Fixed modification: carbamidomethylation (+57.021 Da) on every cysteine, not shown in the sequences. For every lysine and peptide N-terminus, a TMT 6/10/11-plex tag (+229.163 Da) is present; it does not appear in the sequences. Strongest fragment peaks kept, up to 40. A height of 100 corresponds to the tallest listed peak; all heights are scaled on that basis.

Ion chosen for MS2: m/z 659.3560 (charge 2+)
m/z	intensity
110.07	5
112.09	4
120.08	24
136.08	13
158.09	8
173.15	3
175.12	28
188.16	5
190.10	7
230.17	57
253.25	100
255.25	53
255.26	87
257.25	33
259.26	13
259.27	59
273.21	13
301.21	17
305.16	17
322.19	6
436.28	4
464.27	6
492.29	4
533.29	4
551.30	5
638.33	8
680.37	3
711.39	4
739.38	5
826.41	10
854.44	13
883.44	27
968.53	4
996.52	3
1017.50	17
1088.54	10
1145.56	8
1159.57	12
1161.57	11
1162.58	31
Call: AYSSTSGIFR
Est. probability: 0.99
Chemical formula: C56[13C]4H93N14[15N]O18 | Monoisotopic mass: 1316.6928 Da | Mass error: +3.6 ppm | Cleavages seen: 9 of 9 | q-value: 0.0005 | Observed mass: 1316.697 Da
Ion assignments:
- tag ion, 230.17
- y1, 175.12
- b7, 883.44
- imm. F, 120.08
- b1, 301.21
- y2-NH3, 305.16
- y9, 1017.50
- y8, 854.44
- imm. Y, 136.08
- a1, 273.21
- b6, 826.41
- y1-NH3, 158.09
- b4, 638.33
- b2, 464.27
- y2, 322.19
- b3, 551.30
- b5, 739.38
- a2, 436.28
- a8, 968.53
- b3-H2O, 533.29
- y4, 492.29
- a5, 711.39
- imm. R-NH3, 112.09
- b8, 996.52
- y6, 680.37

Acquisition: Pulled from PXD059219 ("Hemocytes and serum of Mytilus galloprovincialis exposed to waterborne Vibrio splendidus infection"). Taxon: Mytilus galloprovincialis. Proteolysis was carried out with trypsin. Acquisition instrument: LTQ Orbitrap Elite.